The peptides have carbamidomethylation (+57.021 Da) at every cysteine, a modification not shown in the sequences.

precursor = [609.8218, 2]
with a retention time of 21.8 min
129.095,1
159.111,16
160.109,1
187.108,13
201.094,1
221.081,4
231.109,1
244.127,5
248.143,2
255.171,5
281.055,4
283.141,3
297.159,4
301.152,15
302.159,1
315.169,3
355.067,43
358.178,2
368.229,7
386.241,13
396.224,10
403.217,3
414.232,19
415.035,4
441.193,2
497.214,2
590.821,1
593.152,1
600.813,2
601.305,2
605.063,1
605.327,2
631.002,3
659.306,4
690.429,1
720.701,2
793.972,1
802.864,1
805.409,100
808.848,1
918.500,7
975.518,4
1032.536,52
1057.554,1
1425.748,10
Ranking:
- SVGGIPVDEAFK, high
Molecular formula: C55H87N13O18
Intensity explained: 69%
Backbone bonds with an ion: 4 of 11
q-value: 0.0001
Residues whose order the peaks leave open: S1-V2, P6-K12
Labelled peaks: 805.409 is y(7), 918.500 is y(8), 975.518 is y(9), 1032.536 is y(10), 187.108 is b(2), 244.127 is b(3), 301.152 is b(4), 414.232 is b(5), 283.141 is b(4)-18, 396.224 is b(5)-18, 159.111 is a(2), 386.241 is a(5), 600.813 is precursor-18(2+), 601.305 is precursor-17(2+), 659.306 is PVDEAF internal

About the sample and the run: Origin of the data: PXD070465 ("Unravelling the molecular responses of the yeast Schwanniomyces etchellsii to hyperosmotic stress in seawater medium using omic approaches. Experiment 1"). Sample details: organism: Schwanniomyces etchellsii; strain: CECT 11406; material: yeast cells. Proteins were cut into peptides with trypsin. Instrument | TripleTOF 6600+.